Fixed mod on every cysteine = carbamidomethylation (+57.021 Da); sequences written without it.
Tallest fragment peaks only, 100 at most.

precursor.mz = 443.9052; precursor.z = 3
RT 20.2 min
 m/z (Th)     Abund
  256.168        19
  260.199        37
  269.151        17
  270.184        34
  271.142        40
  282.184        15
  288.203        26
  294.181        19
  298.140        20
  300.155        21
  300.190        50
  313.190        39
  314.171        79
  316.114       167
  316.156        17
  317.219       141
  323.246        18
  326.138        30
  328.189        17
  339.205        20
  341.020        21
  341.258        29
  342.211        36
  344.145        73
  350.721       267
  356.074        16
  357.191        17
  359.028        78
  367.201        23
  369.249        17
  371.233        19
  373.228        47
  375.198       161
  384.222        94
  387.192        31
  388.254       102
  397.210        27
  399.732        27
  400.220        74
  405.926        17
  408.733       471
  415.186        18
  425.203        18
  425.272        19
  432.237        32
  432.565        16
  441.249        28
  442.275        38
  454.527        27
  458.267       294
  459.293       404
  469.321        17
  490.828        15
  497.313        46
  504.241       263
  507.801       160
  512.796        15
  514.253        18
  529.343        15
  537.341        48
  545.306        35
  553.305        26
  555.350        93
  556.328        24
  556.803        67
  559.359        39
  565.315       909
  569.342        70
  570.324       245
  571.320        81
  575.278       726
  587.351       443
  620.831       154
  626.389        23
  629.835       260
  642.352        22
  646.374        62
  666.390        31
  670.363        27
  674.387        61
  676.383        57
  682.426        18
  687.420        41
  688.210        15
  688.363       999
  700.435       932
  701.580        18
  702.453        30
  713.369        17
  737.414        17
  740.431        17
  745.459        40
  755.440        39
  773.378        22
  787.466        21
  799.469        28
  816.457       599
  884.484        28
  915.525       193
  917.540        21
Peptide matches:
* AEDVVKLAEEAR, probability 0.99
Modified residues: none; Chemical formula: C56H96N16O21; Theoretical neutral mass: 1328.6936 Da; Cleavages seen: 9 of 11; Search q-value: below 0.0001; Protein match: Deoxyribose-phosphate aldolase (deoC, Q1D0G6); Protein's organism: Myxococcus xanthus; Stretches of unproven order: E10-R12
Peaks accounted for:
DVV internal 314.171
b3 316.114
VKL internal 341.258
EDV internal 344.145
y3-H2O 357.191
y3 375.198
y7-H2O++ 399.732
y7-NH3++ 400.220
y7++ 408.733
b4 415.186
y8++ 458.267
y4 504.241
y9++ 507.801
b5 514.253
y10-NH3++ 556.803
y10++ 565.315
y5 575.278
y11-H2O++ 620.831
y11++ 629.835
b6 642.352
y6 688.363
b7-H2O 737.414
y7 816.457
y8 915.525
Another precursor seems to contribute: SVIQAALGK/2 at m/z 443.77, with b3 300.190, y3 317.219, y4 388.254, y5 459.293, b6 570.324, y6 587.351, y7 700.435, b8 740.431

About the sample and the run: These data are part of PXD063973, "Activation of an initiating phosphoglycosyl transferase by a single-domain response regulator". Species sampled: Myxococcus xanthus DK 1622. Proteolysis: trypsin. Fragmentation was carried out by HCD, with Orbitrap Exploris 480 as the instrument.